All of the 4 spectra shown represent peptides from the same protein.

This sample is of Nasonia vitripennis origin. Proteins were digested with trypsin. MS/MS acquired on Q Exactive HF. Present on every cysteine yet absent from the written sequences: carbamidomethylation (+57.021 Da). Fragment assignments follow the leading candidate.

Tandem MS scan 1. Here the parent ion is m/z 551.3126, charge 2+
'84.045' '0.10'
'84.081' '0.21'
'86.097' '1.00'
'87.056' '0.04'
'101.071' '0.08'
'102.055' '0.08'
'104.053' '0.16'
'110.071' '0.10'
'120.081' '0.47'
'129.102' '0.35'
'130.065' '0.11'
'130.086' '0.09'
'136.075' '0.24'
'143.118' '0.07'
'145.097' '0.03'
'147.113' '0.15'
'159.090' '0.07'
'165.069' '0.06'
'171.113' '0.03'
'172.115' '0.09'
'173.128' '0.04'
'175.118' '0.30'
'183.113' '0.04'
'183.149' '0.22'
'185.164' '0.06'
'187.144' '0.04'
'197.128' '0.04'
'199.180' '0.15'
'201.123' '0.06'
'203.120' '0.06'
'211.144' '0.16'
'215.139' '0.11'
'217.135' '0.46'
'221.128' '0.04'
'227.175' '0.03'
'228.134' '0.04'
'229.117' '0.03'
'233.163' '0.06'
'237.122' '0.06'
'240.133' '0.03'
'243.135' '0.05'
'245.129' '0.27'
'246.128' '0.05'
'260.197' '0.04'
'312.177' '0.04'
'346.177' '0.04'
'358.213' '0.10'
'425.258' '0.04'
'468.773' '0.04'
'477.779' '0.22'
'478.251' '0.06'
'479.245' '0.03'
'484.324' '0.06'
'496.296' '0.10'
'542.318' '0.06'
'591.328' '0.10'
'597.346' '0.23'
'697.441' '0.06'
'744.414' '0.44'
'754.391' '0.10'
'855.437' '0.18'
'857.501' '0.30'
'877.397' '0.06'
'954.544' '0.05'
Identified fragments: 86.097 [imm. L/I], 110.071 [imm. H], 120.081 [imm. F], 175.118 [y1], 183.149 [internal PL-28], 211.144 [internal PL], 217.135 [a2], 245.129 [b2], 312.177 [y2], 358.213 [b3], 425.258 [y3], 468.773 [y8-18^2], 477.779 [y8^2], 496.296 [y4], 597.346 [y5], 744.414 [y6], 857.501 [y7], 954.544 [y8]
What it could be: {"FPLFTAIHR": 0.99}

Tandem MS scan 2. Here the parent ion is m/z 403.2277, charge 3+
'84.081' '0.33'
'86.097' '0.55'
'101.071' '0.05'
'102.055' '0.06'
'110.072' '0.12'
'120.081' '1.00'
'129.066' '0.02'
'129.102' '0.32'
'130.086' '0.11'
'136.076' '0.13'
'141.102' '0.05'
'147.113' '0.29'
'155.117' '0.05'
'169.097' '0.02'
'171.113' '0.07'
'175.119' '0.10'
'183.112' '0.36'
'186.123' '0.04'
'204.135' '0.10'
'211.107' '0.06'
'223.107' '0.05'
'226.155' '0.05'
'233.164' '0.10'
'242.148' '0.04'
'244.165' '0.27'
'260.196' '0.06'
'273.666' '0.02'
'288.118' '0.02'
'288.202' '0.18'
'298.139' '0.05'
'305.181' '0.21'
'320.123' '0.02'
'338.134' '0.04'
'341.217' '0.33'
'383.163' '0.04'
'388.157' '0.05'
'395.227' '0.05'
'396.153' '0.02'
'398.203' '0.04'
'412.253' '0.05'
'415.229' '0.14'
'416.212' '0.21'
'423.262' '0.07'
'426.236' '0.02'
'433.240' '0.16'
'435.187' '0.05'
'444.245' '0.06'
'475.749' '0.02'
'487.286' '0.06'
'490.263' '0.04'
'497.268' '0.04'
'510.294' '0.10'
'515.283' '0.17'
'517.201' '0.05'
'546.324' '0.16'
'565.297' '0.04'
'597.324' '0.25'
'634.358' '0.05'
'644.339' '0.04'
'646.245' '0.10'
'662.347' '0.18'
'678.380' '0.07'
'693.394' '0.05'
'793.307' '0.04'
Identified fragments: 84.081 [imm. K-17], 86.097 [imm. L/I], 101.071 [imm. Q], 102.055 [imm. E], 120.081 [imm. F], 129.102 [y1-18], 130.086 [y1-17], 147.113 [y1], 186.123 [y2-18], 204.135 [y2], 242.148 [internal IQ], 273.666 [y5^2], 288.118 [internal SEA], 305.181 [y3], 415.229 [y4-18], 416.212 [y4-17], 426.236 [b4-18], 433.240 [y4], 435.187 [internal SEAF], 444.245 [b4], 487.286 [a5], 490.263 [internal FIQT], 497.268 [b5-18], 515.283 [b5], 546.324 [y5], 634.358 [a6], 644.339 [b6-18], 662.347 [b6], 693.394 [y6]
What it could be: {"KVSEAFIQTGK": 0.99}
Likely co-fragmented peptide: SYHEEFAPPK [z=3] - 244.165 [y2], 341.217 [y3], 412.253 [y4], 517.201 [b4], 646.245 [b5]

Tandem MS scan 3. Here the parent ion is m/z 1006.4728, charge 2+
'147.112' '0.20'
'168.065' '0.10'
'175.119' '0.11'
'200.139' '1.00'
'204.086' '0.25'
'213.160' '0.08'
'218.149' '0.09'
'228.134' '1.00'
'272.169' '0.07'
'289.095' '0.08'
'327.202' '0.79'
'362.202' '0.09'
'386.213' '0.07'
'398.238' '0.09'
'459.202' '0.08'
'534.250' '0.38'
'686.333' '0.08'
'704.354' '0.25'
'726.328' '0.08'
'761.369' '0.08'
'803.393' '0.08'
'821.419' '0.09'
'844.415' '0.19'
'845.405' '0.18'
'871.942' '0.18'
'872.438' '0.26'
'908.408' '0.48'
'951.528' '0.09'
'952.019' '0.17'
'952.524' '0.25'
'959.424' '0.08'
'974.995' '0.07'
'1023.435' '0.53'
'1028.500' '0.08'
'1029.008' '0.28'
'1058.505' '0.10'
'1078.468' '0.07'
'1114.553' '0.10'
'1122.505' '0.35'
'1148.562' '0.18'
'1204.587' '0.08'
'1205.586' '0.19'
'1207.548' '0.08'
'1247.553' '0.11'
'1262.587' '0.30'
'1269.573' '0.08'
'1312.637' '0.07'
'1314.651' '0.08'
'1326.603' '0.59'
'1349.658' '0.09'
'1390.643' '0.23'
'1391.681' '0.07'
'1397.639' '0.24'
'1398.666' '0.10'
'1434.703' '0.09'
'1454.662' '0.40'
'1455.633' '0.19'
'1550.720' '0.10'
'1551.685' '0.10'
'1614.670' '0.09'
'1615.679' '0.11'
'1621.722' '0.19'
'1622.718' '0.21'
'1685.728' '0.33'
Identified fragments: 147.112 [y1], 200.139 [a2], 213.160 [internal IV], 228.134 [b2], 289.095 [internal ACG], 327.202 [b3], 362.202 [y3], 398.238 [b4], 534.250 [y5], 686.333 [b7], 704.354 [y7], 726.328 [b8-17], 844.415 [y9-64], 908.408 [y9], 1023.435 [y10], 1058.505 [y11-64], 1122.505 [y11], 1269.573 [y12], 1326.603 [y13], 1397.639 [y14], 1454.662 [y15], 1614.670 [y16], 1615.679 [y16 M+1], 1621.722 [y17-64], 1622.718 [y17-64 M+1], 1685.728 [y17]
What it could be: {"NIVACGAGFVDGM[+15.9949]GLGDNTK": 0.90}

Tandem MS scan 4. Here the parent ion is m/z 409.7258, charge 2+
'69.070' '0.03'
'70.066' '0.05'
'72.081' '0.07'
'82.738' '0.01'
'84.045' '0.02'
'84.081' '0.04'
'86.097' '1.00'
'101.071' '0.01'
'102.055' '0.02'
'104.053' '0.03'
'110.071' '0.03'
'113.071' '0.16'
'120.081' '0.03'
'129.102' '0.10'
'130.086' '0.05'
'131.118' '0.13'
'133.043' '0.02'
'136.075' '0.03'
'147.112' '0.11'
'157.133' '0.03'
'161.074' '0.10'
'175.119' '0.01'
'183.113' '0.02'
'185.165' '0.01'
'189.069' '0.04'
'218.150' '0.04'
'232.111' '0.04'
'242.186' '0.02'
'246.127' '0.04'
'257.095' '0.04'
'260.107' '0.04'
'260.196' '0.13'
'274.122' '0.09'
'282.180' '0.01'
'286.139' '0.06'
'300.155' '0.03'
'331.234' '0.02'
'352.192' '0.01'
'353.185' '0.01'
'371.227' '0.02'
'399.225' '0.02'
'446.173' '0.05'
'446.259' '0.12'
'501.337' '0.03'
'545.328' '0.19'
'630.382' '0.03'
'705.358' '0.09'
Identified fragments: 72.081 [imm. V], 84.045 [imm. E-18], 84.081 [imm. K-17], 86.097 [imm. L/I], 102.055 [imm. E], 129.102 [y1-18], 130.086 [y1-17], 133.043 [imm. C(cam)], 147.112 [y1], 232.111 [internal CV-28], 242.186 [y2-18], 246.127 [a2], 260.107 [internal CV], 260.196 [y2], 274.122 [b2], 286.139 [internal VGE], 300.155 [internal GEL], 353.185 [y6^2], 371.227 [y3-18], 399.225 [internal VGEL], 446.173 [internal CVGE], 446.259 [y4], 545.328 [y5], 705.358 [y6]
What it could be: {"ICVGELK": 0.99}

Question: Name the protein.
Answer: Glycerol-3-phosphate dehydrogenase [NAD(+)] (A0A7M7H7T6).

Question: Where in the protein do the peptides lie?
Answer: NIVACGAGFVDGMGLGDNTK (207-226), KVSEAFIQTGK (273-283), FPLFTAIHR (320-328), ICVGELK (329-335).

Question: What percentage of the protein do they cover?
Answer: Covered residues: 47/689 (7%).